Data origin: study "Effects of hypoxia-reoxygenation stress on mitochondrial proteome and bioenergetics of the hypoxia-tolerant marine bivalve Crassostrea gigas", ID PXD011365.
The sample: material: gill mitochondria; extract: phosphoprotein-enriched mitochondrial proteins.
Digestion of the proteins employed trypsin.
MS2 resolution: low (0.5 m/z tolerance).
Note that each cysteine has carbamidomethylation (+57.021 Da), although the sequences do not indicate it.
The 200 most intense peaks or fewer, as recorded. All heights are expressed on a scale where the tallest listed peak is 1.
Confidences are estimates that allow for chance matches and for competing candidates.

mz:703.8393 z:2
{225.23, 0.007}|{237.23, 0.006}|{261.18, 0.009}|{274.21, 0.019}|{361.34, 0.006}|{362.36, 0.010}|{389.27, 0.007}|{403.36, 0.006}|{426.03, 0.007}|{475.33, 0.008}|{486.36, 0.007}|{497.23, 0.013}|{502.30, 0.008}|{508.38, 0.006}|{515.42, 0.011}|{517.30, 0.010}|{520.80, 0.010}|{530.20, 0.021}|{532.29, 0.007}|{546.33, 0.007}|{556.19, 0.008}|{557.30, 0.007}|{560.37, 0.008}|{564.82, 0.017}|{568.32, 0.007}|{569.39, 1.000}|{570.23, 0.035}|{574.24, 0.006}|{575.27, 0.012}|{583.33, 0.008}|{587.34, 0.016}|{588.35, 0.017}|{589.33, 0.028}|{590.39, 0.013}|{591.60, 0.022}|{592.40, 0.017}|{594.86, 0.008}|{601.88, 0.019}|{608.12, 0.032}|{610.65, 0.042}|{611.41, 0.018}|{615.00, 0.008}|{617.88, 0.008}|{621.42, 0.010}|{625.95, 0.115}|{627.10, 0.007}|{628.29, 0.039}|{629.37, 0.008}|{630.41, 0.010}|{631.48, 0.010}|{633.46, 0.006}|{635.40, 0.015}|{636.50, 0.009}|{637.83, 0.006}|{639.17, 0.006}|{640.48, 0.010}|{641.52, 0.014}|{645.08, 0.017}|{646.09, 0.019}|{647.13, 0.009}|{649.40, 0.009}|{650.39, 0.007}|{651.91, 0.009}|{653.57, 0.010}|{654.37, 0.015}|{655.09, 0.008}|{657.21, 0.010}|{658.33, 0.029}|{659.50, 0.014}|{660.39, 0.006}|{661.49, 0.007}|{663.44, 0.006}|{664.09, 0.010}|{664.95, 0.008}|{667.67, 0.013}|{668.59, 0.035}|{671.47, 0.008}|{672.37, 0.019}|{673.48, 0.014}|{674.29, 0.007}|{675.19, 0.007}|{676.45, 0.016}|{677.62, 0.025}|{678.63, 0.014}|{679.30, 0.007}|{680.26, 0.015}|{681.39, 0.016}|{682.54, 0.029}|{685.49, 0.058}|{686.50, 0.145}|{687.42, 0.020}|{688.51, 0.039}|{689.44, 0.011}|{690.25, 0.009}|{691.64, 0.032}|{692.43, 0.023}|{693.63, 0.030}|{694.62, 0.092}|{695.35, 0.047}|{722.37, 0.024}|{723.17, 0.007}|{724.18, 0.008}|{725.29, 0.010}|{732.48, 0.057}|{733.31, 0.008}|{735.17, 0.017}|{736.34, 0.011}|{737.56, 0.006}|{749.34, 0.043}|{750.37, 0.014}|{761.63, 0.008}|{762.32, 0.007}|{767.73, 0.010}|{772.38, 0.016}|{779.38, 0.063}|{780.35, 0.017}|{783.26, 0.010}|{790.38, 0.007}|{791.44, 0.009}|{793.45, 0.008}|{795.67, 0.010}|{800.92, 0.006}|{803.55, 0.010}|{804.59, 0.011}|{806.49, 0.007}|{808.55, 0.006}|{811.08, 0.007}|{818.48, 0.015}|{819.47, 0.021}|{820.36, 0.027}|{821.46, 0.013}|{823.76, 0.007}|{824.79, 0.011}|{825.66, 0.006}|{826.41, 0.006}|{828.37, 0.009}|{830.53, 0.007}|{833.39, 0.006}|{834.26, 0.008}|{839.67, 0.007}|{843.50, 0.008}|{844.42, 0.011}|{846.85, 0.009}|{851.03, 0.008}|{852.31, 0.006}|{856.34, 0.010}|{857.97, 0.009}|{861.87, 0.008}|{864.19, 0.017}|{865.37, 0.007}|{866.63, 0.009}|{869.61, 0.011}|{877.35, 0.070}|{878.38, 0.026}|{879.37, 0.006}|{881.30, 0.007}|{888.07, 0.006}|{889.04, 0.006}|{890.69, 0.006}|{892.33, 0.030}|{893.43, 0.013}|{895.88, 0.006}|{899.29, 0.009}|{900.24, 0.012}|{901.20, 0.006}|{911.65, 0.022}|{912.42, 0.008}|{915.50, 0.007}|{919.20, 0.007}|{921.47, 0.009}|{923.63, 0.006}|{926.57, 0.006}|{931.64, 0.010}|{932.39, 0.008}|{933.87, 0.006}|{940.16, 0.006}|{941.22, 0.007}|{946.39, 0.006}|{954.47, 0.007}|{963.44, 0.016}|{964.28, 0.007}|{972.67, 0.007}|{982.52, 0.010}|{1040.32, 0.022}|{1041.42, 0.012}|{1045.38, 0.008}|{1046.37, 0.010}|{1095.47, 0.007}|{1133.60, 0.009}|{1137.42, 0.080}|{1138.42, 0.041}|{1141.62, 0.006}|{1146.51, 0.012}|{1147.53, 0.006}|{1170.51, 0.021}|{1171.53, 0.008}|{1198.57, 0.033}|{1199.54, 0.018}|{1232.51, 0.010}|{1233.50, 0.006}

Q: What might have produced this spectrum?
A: {"VGLPYGACGEEVR": "almost certain"}

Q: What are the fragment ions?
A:
- b5, 530.20
- y10++, 569.39
- y5, 589.33
- y5 iso1, 590.39
- y11++, 625.95
- b7, 658.33
- b7 iso1, 659.50
- precursor-H2O++, 694.62
- y6, 749.34
- y6 iso1, 750.37
- y7, 820.36
- y7 iso1, 821.46
- y8, 877.35
- y8 iso1, 878.38
- y9, 1040.32
- y9 iso1, 1041.42
- y10, 1137.42
- y10 iso1, 1138.42

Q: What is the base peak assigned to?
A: m/z: 569.39 | Ion: y10++ | Description: the last 10 residues (PYGACGEEVR), charge 2+